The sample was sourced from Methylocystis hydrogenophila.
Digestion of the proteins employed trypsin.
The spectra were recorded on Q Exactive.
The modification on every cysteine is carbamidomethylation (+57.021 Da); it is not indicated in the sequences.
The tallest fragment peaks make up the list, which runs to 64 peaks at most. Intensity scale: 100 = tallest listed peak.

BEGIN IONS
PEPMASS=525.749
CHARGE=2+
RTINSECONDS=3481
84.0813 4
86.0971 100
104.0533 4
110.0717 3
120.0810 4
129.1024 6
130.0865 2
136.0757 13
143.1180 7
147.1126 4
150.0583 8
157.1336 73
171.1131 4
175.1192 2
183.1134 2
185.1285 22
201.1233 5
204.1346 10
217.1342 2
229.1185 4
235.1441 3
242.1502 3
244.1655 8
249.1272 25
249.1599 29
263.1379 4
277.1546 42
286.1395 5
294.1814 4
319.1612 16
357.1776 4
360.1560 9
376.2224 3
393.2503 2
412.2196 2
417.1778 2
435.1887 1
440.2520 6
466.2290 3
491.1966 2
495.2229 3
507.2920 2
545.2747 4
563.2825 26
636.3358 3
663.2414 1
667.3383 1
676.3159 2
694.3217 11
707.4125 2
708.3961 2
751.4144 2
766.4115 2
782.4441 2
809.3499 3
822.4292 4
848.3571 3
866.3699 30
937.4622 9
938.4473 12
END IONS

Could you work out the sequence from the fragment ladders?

A precursor at m/z 525.749 with charge 2+ means a neutral mass of 1049.483 Da.

Reading the y ions from the C-terminus, with water plus a proton (19.018) as the start:
y1 147.1126: +128.0948 = K
y2 204.1346: +57.0220 = G
y3 319.1612: +115.0266 = D
y4 466.2290: +147.0678 = F
y5 563.2825: +97.0535 = P
y6 694.3217: +131.0392 = M
y7 809.3499: +115.0282 = D
y8 866.3699: +57.0200 = G
Step from the last y ion to MH+: 184.12 = possibly A + L/I

Beginning at a proton (1.007), read the b ions from the N-terminus:
b2 185.1285: +184.1212 = possibly A + L/I
b3 242.1502: +57.0217 = G
b4 357.1776: +115.0274 = D

Reading, N- to C-terminus: <184.1212>GDMPFDGK (unresolved stretches are given as masses).

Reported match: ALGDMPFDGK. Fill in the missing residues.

AL accounts for the 184.1212 gap (calc. 184.121).
Calculated mass 1049.485 Da; observed 1049.483 Da.

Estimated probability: 99%
Peak annotations:
ion	m/z
imm K-NH3	84.0813
imm L/I	86.0971
imm M	104.0533
imm F	120.0810
y1-H2O+	129.1024
y1-NH3+	130.0865
LG-CO internal	143.1180
y1+	147.1126
a2+	157.1336
LG internal	171.1131
b2+	185.1285
y2+	204.1346
b3+	242.1502
LGD internal	286.1395
y3+	319.1612
b4+	357.1776
PFD internal	360.1560
LGDM internal	417.1778
y4+	466.2290
DMPF internal	491.1966
y5-H2O+	545.2747
y5+	563.2825
y6-H2O+	676.3159
y6+	694.3217
y7+	809.3499
y8-H2O+	848.3571
y8+	866.3699
Further peaks fit a co-eluting peptide: IDDTVNVFK, 2+, precursor 525.78. Ions: b2+ 229.1185, y2+ 294.1814, y3+ 393.2503, y4+ 507.2920, y6+ 707.4125, y8+ 937.4622